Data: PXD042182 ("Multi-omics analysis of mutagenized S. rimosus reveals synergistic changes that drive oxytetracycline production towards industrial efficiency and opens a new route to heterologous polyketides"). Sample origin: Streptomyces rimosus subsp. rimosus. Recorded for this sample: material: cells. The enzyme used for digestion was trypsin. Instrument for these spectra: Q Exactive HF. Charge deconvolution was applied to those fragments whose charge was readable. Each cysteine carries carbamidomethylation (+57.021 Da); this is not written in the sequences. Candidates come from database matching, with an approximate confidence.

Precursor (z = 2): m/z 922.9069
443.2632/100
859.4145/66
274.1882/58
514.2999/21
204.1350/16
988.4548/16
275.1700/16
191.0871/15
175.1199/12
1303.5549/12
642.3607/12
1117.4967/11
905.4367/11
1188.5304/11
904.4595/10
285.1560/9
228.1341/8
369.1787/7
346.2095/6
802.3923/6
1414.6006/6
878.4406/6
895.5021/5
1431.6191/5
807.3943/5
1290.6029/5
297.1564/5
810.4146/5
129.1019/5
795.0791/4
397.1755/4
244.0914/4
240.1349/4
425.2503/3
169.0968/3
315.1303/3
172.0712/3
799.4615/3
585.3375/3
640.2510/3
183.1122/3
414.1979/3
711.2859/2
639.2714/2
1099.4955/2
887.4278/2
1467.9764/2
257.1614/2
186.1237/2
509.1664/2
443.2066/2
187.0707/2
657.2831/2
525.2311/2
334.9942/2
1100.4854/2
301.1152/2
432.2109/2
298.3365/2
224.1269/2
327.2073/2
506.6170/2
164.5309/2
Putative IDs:
* LNGEQDAEEGCGAAPAAGK, 99%
Modified residues: only the fixed ones; Elemental formula: C73H117N23O31S; Monoisotopic mass: 1843.8007 Da; Precursor error: -0.8 ppm; Backbone bonds with an ion: 16 of 18; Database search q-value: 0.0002; Taxon: Streptomyces rimosus; Neutral mass: 1843.799 Da; Residues the ladder does not order: L1-N2, G18-K19
Explained peaks: y2 +GK 204.14; y3 +A 275.17; y4 +A 346.21; y5 +P 443.26; y6 +A 514.30; y7 +A 585.34; y8 +G 642.36; y9 +C 802.39; y10 +G 859.41; y11 +E 988.45; y12 +E 1117.50; y13 +A 1188.53; y14 +D 1303.55; y15 +Q 1431.62; b2 +LN 228.13; b3 +G 285.16; b4 +E 414.20; b6 +QD 657.28; y1-18 129.10; y2-18 186.12; y12-18 1099.50; y12-17 1100.49; y15-17 1414.60; b4-17 397.18; b5-17 525.23; b6-18 639.27; b6-17 640.25; b7-17 711.29; a3 257.16; internal AP 169.10; internal NG 172.07; internal GE 187.07; internal AAP 240.13; internal QD 244.09; internal GAAP 297.16; internal NGE 301.12; internal GEQ 315.13